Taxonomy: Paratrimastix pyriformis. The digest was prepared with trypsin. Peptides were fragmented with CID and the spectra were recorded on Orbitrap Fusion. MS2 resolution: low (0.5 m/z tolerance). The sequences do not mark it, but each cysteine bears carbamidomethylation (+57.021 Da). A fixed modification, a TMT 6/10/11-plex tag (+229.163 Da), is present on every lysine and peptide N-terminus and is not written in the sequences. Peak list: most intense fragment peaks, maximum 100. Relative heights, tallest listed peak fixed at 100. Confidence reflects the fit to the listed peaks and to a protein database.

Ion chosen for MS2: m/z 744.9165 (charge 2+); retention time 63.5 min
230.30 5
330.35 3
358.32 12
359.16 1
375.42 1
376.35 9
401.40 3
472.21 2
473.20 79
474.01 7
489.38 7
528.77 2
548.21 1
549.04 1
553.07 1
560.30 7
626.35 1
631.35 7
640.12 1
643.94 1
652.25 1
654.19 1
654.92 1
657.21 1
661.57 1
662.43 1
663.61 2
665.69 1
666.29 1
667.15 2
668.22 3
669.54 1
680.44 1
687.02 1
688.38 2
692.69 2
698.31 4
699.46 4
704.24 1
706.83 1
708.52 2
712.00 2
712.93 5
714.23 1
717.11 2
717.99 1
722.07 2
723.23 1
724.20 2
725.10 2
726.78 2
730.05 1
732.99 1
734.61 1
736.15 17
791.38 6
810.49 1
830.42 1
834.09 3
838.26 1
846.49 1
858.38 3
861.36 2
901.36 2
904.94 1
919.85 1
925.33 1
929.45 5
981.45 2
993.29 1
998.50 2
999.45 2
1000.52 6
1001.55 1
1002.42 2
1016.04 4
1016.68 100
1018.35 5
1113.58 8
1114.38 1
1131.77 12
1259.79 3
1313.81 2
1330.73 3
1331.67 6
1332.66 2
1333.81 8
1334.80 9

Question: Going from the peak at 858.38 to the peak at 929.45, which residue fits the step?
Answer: The difference is 71.07, which corresponds to alanine (A), residue mass 71.04.

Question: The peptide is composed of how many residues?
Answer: The peptide is 9 residues long.

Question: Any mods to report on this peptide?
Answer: The answer is no.

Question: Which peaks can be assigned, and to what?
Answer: 376.35 [y(1) +K], 489.38 [y(2) +L], 560.30 [y(3) +A], 631.35 [y(4) +A], 791.38 [y(5) +C], 1016.68 [y(7) +PQ], 1131.77 [y(8) +D], 358.32 [b(1) +Q], 473.20 [b(2) +D], 698.31 [b(4) +PQ], 858.38 [b(5) +C], 929.45 [b(6) +A], 1000.52 [b(7) +A], 1113.58 [b(8) +L], 472.21 [y(2)-NH3], 998.50 [y(7)-H2O], 330.35 [a(1)], 736.15 [parent-H2O^2], 359.16 [b(1) M+1], 474.01 [b(2) M+1], 999.45 [y(7)-H2O M+1], 1001.55 [b(7) M+1]

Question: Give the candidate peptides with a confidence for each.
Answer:
1. QDPQCAALK - 0.99

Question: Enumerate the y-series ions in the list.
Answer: y1, y2, y3, y4, y5, y7 and y8.